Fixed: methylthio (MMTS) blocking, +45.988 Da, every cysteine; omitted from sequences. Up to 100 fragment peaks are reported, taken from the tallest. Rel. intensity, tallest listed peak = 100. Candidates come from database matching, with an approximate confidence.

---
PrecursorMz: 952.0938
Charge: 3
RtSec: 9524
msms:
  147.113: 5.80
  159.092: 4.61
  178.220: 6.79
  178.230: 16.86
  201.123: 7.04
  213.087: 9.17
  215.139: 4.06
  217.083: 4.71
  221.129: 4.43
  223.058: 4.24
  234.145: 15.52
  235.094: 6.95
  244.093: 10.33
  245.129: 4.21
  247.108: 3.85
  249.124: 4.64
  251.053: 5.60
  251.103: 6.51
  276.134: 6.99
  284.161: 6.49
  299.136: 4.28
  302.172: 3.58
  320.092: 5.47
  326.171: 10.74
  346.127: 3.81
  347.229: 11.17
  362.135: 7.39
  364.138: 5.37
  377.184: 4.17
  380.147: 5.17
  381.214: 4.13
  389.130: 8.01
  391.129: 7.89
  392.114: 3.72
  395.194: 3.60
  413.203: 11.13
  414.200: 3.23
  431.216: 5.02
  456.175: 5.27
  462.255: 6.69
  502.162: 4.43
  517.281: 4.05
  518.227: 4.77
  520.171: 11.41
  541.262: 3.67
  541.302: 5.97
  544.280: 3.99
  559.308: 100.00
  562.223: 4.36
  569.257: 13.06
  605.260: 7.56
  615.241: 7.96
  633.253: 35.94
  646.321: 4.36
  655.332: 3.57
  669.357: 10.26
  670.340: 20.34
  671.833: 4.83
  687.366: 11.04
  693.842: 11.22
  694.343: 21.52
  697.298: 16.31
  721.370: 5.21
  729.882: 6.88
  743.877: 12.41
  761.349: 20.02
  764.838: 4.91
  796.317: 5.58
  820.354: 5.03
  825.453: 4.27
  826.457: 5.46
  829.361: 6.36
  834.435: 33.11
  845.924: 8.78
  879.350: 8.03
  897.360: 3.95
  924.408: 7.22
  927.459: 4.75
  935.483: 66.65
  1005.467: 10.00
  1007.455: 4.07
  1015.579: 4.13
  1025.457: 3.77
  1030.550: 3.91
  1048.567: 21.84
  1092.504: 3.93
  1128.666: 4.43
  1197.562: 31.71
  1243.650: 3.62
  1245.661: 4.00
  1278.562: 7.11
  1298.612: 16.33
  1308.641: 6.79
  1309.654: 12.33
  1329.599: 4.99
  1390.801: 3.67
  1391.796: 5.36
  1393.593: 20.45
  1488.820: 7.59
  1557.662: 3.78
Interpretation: AGDM[+15.9949]ELKPFSGEDYTCITFQPDLSK
Estimated confidence: near certain, 99%
Modified residues: oxidation on M4; Precursor error: +1.7 ppm; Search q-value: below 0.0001; Protein's organism: Mus musculus; Precursor neutral mass: 2853.260 Da
Peak annotations:
- 147.113: y1+
- 201.123: int. LS
- 213.087: int. PD
- 215.139: int. IT
- 221.129: int. TF-CO
- 223.058: int. TC-CO
- 234.145: y2+
- 244.093: b3+
- 245.129: int. PF
- 249.124: int. TF
- 251.053: int. TC
- 276.134: int. FQ
- 320.092: int. GDM[+15.9949]
- 326.171: int. PDL
- 346.127: int. TCI-H2O
- 347.229: y3+
- 362.135: int. DYT-H2O
- 364.138: int. TCI
- 377.184: int. TFQ
- 380.147: int. DYT
- 389.130: int. SGED
- 391.129: b4+
- 392.114: int. DM[+15.9949]E
- 413.203: int. PDLS
- 456.175: b5-CH4SO+
- 462.255: y4+
- 502.162: b5-H2O+
- 518.227: int. PFSGE
- 520.171: b5+
- 541.302: y5-H2O+
- 559.308: y5+
- 569.257: b6-CH4SO+
- 605.260: a6+
- 615.241: b6-H2O+
- 633.253: b6+
- 669.357: y6-H2O+
- 670.340: y6-NH3+
- 687.366: y6+
- 697.298: b13++
- 761.349: b7+
- 820.354: b15-H2O++
- 829.361: b15++
- 834.435: y7+
- 935.483: y8+
- 1005.467: b9+
- 1030.550: y9-H2O+
- 1048.567: y9+
- 1092.504: b10+
- 1197.562: y10+
- 1278.562: b12+
- 1298.612: y11+
- 1329.599: b13-CH4SO+
- 1393.593: b13+

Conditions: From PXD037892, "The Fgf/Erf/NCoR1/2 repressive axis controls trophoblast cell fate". The sample was prepared from Mus musculus. Sample conditions: strain: TSGFP trophoblast stem cell line; material: trophoblast stem cells; genotype: Tbl1x-3xFlag overexpression; treatment: PD0325901; dose: 3 µM; extract: anti-FLAG co-immunoprecipitation of nuclear extract, on-bead digest; method: Orbitrap Fusion Lumos. The digesting enzyme was trypsin. Fragmented using HCD.